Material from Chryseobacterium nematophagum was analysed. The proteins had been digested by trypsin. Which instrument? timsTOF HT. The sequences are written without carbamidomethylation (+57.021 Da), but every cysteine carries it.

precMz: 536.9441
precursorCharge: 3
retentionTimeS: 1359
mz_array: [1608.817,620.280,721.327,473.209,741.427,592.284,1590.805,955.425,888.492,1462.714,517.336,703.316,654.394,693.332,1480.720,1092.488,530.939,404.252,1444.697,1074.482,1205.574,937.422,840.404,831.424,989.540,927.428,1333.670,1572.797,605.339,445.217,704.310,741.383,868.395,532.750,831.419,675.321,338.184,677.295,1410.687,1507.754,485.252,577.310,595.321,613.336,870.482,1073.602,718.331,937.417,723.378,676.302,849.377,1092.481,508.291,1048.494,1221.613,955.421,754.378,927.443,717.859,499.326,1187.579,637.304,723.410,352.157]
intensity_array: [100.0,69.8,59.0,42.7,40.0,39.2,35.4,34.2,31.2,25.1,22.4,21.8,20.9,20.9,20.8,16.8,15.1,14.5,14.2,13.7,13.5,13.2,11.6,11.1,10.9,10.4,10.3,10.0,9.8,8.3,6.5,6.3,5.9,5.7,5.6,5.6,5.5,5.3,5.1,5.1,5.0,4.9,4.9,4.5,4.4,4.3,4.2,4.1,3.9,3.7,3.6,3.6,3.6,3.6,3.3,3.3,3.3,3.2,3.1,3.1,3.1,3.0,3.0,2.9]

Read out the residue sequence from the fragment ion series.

In neutral form, the 3+ precursor at m/z 536.9441 has a mass of 1607.810 Da.

y series, read from the C-terminus, beginning at water plus a proton (19.018):
y? 404.252: +385.234 = a gap (residues unknown)
y? 517.336: +113.084 = L/I
y? 654.394: +137.058 = H
y? 741.427: +87.033 = S
y? 888.492: +147.065 = F
y? 989.540: +101.048 = T
From the final y ion to the whole peptide (MH+): 619.28 = a gap (residues unknown)

The b series goes from the N-terminus, and its starting value is a proton (1.007):
b? 473.209: +472.202 = a gap (residues unknown)
b? 620.280: +147.071 = F
b? 721.327: +101.047 = T
b? 868.395: +147.068 = F
b? 955.425: +87.030 = S
b? 1092.488: +137.063 = H
b? 1205.574: +113.086 = L/I
b? 1333.670: +128.096 = K
b? 1462.714: +129.044 = E
Spacing between the final b ion and MH+ minus water: 128.09 = K

Together the steps give <gap 472.202>FTFSHLKEK, with each open stretch written as its mass. L = Leu or Ile.

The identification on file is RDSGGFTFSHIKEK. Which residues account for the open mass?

RDSGG weighs 472.203, for the gap of 472.202.
The peptide's calculated mass is 1607.806 Da.

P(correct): 0.99
Marked peaks: 1608.82 = prec, 620.28 = b6, 721.33 = b7, 473.21 = b5, 741.43 = y6, 592.28 = a6, 955.43 = b9, 888.49 = y7, 1462.71 = b13, 517.34 = y4, 703.32 = b7-H2O, 654.39 = y5, 693.33 = a7, 1092.49 = b10, 530.94 = prec-H2O^3, 404.25 = y3, 1444.70 = b13-H2O, 1074.48 = b10-H2O, 1205.57 = b11, 840.40 = a8, 989.54 = y8, 927.43 = a9, 1333.67 = b12, 445.22 = a5, 868.40 = b8, 338.18 = internal-SHI, 485.25 = internal-FSHI, 870.48 = y7-H2O, 937.42 = b9-H2O, 508.29 = internal-HIKE, 717.86 = y13-H2O^2, 499.33 = y4-H2O, 723.41 = y6-H2O